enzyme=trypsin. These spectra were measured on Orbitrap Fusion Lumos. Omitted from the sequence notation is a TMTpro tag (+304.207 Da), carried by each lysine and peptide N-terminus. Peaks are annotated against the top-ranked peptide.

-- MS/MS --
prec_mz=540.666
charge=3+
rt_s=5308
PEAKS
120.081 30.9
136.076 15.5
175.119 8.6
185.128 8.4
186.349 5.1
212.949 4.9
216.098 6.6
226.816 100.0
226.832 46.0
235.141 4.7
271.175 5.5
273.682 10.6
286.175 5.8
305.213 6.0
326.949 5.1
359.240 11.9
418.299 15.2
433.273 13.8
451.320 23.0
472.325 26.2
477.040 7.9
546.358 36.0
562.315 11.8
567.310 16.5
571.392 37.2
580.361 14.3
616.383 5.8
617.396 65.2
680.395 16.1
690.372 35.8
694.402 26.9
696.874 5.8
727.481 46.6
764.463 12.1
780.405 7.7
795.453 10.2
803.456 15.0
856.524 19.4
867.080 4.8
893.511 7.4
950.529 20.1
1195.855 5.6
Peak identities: 617.396 is b3, 727.481 is y7, 571.392 is y5, 546.358 is b2, 120.081 is immonium F, 472.325 is y4, 950.529 is b6, 856.524 is y8, 418.299 is b1, 764.463 is b4, 359.240 is y3, 175.119 is y1, 185.128 is internal IA, 893.511 is b5, 305.213 is intact tag, 271.175 is y2-NH3
Peptide candidates:
1. LQAFEGVVIAIR	very high
Calculated monoisotopic mass: 1618.9731 Da
Intensity explained: 46%
Bond coverage: 10 of 11
Stretches of unproven order: A10-I11